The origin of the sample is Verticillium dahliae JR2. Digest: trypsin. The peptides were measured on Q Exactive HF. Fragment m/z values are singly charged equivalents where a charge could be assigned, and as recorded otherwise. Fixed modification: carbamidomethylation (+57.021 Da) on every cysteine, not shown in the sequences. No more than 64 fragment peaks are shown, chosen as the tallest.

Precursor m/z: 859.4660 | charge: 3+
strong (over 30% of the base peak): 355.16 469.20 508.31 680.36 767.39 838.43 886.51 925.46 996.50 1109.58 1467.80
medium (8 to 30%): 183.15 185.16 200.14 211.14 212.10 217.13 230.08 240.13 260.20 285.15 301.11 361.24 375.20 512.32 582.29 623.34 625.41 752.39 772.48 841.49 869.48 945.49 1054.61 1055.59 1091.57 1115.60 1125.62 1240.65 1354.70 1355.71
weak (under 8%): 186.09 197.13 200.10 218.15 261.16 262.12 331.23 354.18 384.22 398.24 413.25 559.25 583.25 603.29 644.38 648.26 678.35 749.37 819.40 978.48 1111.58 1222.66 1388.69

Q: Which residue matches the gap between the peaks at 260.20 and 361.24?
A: The difference is 101.04, which corresponds to threonine (T), residue mass 101.05.

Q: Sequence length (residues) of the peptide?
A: It has 25 residues.

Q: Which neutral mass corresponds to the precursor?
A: By the relation M = (m/z − 1.00728) × 3, M is 2575.376 Da.

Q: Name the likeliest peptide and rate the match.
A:
#1 KVGQVLFNPAADNILASASGDFTIK - 99%

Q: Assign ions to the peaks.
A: y2 260.20, y3 361.24, y4 508.31, y5 623.34, y6 680.36, y7 767.39, y8 838.43, y9 925.46, y10 996.50, y11 1109.58, y12 1222.66, b4 413.25, b5 512.32, b6 625.41, b7 772.48, b8 886.51, b10 1054.61, b12 1240.65, b13 1354.70, b14 1467.80, y7-H2O(2+) 375.20, y10-H2O 978.48, y11-H2O 1091.57, b2-NH3 211.14, b8-NH3 869.48, GQ internal 186.09, NP internal 212.10, DN internal 230.08, PAA internal 240.13, LF internal 261.16, FN internal 262.12, VGQ internal 285.15, ADN internal 301.11, NPAA internal 354.18, PAAD internal 355.16, VGQV internal 384.22, GQVL internal 398.24, PAADN internal 469.20, PAADNI internal 582.29, b13 M+1 1355.71